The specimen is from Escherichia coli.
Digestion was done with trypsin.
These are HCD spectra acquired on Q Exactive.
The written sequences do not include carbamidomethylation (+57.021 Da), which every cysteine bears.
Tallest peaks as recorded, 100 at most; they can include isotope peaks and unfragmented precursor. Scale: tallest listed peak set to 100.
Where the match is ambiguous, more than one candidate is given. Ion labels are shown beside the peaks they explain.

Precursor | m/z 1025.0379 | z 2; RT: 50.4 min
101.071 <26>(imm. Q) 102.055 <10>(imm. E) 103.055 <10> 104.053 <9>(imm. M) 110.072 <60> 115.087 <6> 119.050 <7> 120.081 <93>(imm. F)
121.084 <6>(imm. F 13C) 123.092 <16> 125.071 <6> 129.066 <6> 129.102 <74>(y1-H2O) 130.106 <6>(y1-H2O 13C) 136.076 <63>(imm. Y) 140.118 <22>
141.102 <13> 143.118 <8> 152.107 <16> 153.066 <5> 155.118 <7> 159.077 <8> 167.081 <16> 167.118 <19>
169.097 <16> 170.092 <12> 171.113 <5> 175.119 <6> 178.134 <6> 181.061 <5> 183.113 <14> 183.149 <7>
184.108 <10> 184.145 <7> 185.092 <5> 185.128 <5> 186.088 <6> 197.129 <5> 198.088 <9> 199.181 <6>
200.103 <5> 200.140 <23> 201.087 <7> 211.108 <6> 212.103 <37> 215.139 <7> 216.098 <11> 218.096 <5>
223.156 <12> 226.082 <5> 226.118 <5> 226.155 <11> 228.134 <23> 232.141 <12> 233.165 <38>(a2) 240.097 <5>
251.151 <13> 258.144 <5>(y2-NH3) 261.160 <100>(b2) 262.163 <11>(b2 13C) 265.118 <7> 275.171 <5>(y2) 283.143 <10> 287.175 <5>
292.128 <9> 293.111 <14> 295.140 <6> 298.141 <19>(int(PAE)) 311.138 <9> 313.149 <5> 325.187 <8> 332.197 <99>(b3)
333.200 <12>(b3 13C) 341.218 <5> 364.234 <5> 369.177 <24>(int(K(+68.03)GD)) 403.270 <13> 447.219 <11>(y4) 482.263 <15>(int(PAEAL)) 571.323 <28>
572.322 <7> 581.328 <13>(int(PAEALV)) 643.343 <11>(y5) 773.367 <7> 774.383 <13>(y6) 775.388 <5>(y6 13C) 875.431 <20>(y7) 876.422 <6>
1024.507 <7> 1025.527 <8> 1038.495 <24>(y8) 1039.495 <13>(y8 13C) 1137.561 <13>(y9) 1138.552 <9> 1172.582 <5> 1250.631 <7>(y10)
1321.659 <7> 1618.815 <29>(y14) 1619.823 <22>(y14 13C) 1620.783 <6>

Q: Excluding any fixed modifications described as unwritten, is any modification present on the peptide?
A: Yes (crotonylation on K14).

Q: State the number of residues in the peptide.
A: Residue count: 18.

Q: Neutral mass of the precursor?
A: Neutral mass: 2048.061 Da; formula: (m/z − 1.00728) × 2.

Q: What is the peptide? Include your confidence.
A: FLAVPAEALVYTMK(+68.03)GDQK (confidence 90%) / FLAVPAEALVYTMKGDQK(+68.03) (confidence 5%)
These differ only in where the modification sits.

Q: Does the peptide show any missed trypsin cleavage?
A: The peptide contains none.